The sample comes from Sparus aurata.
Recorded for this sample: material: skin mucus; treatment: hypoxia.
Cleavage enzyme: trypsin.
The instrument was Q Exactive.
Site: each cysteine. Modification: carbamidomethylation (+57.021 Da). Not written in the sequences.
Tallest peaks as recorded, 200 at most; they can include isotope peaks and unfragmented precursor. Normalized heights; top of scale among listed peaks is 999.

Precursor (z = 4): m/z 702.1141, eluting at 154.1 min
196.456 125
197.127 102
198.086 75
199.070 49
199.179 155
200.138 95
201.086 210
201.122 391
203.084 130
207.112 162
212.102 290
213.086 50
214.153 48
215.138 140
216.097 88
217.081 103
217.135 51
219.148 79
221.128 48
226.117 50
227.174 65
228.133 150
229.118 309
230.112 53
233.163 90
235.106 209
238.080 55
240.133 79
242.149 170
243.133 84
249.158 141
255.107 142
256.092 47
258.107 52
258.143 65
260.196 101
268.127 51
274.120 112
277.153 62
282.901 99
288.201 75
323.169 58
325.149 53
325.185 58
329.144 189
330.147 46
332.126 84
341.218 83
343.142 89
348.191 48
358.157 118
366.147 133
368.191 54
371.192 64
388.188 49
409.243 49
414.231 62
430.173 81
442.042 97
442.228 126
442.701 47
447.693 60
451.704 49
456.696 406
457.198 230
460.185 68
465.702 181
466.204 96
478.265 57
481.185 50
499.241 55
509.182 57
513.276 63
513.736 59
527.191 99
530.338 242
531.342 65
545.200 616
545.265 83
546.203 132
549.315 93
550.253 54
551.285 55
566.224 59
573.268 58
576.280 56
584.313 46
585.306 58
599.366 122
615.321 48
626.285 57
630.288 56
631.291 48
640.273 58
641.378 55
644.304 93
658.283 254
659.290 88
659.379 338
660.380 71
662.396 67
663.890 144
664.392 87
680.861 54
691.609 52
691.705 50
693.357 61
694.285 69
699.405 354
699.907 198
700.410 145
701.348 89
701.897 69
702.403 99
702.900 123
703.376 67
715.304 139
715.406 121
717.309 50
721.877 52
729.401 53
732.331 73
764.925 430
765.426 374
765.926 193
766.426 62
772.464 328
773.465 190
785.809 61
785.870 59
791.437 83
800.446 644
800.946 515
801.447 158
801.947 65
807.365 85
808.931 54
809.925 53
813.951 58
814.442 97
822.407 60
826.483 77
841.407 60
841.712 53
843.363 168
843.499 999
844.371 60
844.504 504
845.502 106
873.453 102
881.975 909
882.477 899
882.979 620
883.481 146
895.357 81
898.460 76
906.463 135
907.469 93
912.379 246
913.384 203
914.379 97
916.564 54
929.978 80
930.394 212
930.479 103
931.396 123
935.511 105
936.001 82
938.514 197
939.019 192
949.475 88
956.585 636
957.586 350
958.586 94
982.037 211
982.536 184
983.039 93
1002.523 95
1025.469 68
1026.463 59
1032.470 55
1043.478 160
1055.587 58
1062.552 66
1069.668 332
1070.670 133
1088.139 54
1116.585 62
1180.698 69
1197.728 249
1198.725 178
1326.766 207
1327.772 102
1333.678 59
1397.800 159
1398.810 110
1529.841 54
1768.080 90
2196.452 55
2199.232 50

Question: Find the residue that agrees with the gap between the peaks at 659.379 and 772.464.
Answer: Peak-to-peak difference 113.085; matches leucine or isoleucine (L/I), residue mass 113.084.

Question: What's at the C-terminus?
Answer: K, lysine.

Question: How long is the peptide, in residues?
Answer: 25 residues long.

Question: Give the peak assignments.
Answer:
y(7)	843.499
y(15)²⁺	881.975
y(15)²⁺+i	882.477
y(14)²⁺	800.446
y(8)	956.585
y(15)²⁺+2i	882.979
b(5)	545.200
y(14)²⁺+i	800.946
y(7)+i	844.504
y(13)²⁺	764.925
int(SL)	201.122
y(13)²⁺+i	765.426
y(12)²⁺	699.405
y(8)+i	957.586
y(5)	659.379
y(9)	1069.668
y(6)	772.464
int(DL)	229.118
b(2)	212.102
b(6)	658.283
y(10)	1197.728
b(9)-H2O	912.379
y(4)	530.338
b(9)	930.394
y(17)²⁺	982.037
int(AE)	201.086
int(YA)	235.106
y(11)	1326.766
b(9)-H2O+i	913.384
y(12)²⁺+i	699.907
y(16)²⁺	938.514
y(13)²⁺+2i	765.926
y(16)²⁺+i	939.019
y(6)+i	773.465
int(AEQ)	329.144
y(17)²⁺+i	982.536
y(10)+i	1198.725
int(QL)	242.149
b(8)	843.363
int(YA-CO)	207.112
b(10)	1043.478
y(12)	1397.800
y(14)²⁺+2i	801.447
int(LI-CO)	199.179
y(15)²⁺+3i	883.481
y(12)²⁺+2i	700.410
y(11)²⁺	663.890
int(LY-CO)	249.158
int(LE-CO)	215.138
b(7)	715.304
int(YAM)	366.147
y(9)+i	1070.670
b(5)+i	546.203
int(AM)	203.084
int(AEQL)	442.228
b(9)+i	931.396
y(10)²⁺	599.366
int(AMA)	274.120
y(12)+i	1398.810
y(7)+2i	845.502
y(11)+i	1327.772
y(2)	260.196
b(5)-H2O	527.191
b(9)-H2O+2i	914.379
y(3)-NH3²⁺	200.138
y(8)+2i	958.586
y(17)²⁺+2i	983.039
b(3)	343.142
b(6)+i	659.290
int(QS)	216.097
y(11)²⁺+i	664.392
int(LE)	243.133
int(MAE)	332.126
y(14)-H2O²⁺	791.437
b(4)	430.173
int(QS-H2O)	198.086
y(5)+i	660.380
y(10)-NH3	1180.698
int(MAEQ)	460.185
b(10)-H2O	1025.469
int(LI)	227.174
y(4)+i	531.342
y(14)²⁺+3i	801.947
int(EQL)	371.192
int(LENR)	513.276
y(13)²⁺+3i	766.426
int(LY)	277.153
b(8)+i	844.371
b(10)-H2O+i	1026.463
b(6)-H2O	640.273
a(6)	630.288
int(EQ-CO)	230.112
int(EQ)	258.107
int(LYA)	348.191
int(QL-CO)	214.153
int(AEQ)+i	330.147

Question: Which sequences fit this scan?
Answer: PNMSDLGQSLYAMAEQLIALENRLK (prob. 99%)

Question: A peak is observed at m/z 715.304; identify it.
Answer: It is b(7) at m/z 715.304: the first 7 residues (PNMSDLG), charge 1+.

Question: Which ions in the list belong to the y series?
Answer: y2, y4, y5, y6, y7, y8, y9, y10, y11, y12, y13, y14, y15, y16 and y17.

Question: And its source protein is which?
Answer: Complement C1q-like protein 4 (LOC115589657, A0A671W0R3), residues 6 to 30.

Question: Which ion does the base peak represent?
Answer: m/z 843.499, ion y(7), the last 7 residues (ALENRLK), charge 1+.